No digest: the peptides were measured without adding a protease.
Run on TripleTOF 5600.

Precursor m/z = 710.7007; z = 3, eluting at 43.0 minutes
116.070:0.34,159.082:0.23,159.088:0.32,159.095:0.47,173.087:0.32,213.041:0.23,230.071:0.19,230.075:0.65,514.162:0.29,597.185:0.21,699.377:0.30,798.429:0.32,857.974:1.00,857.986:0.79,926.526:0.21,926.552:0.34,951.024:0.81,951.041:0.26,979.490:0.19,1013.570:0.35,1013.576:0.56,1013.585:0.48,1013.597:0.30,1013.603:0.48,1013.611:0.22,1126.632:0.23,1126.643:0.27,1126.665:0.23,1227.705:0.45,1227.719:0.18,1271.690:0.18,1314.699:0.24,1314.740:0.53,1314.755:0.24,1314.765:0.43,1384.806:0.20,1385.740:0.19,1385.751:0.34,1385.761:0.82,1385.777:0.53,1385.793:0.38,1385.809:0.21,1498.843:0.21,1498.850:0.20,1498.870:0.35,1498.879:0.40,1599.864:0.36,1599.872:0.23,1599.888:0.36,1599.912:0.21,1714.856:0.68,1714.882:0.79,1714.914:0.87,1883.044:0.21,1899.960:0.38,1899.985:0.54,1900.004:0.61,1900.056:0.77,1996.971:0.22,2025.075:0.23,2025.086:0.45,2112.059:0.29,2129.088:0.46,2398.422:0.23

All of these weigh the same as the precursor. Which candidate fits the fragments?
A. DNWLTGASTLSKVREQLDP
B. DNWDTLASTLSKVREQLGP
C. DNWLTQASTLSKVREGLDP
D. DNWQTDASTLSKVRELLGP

DNWDTLASTLSKVREQLGP (B).

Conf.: 99%
Ions assigned: 857.974 -> y16++; 1714.914 -> y16; 951.024 -> y17++; 230.075 -> b2; 1013.576 -> y9; 1385.777 -> y13; 1314.740 -> y12; 1227.705 -> y11; 116.070 -> y1; 926.552 -> y8; 798.429 -> y7; 173.087 -> y2; 699.377 -> y6; 514.162 -> b4-NH3; 1126.665 -> y10; 1996.971 -> b18-H2O; 1883.044 -> y17-H2O; 1599.912 -> y15; 1498.850 -> y14; 979.490 -> b17++